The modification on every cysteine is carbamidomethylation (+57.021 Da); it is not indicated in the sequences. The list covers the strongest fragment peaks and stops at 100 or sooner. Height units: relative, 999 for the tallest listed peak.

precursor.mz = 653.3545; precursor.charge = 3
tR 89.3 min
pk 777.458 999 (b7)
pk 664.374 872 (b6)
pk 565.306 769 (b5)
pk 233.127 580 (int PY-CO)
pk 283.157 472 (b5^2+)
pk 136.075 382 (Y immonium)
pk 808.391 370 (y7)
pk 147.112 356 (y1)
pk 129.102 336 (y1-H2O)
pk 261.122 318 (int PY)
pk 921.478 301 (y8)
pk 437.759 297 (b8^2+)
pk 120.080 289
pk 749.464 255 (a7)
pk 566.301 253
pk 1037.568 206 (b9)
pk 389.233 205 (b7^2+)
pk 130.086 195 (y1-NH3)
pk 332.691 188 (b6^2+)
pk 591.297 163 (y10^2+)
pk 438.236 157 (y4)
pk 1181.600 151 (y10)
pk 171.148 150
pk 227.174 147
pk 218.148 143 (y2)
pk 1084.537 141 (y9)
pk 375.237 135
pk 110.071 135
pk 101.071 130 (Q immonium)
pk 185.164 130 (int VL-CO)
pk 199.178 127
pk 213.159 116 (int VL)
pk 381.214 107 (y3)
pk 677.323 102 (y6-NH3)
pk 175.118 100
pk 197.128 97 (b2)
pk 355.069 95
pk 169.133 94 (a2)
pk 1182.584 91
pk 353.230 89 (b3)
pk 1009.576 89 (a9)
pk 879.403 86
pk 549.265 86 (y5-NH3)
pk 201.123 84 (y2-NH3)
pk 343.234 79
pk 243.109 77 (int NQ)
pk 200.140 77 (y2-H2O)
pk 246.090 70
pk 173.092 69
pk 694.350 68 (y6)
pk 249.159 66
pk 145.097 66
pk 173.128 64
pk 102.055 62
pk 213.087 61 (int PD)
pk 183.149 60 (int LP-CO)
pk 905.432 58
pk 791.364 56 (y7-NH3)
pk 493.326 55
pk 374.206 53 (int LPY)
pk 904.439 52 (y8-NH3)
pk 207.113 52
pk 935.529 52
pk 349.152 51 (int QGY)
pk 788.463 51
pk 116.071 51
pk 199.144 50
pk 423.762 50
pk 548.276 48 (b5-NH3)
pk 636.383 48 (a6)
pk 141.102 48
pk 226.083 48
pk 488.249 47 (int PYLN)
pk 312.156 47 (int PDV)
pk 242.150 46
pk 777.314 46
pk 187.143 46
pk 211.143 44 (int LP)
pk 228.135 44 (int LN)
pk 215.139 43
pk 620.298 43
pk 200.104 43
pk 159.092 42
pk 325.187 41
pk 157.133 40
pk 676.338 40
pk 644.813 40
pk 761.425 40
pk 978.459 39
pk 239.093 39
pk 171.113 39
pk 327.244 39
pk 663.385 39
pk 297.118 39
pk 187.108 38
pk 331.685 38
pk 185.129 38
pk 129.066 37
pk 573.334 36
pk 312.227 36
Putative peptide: PVRPDVLPYLNQQGYAK 0.99
Modified residues: none
Elemental formula: C90H140N24O25
Monoisotopic mass: 1957.0421 Da
Intensity explained: 73%
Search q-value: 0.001
Residues whose order the peaks leave open: P1-V2, P4-D5

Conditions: Protein digestion was performed with trypsin. For these measurements the instrument was Q Exactive and fragmentation was done by HCD.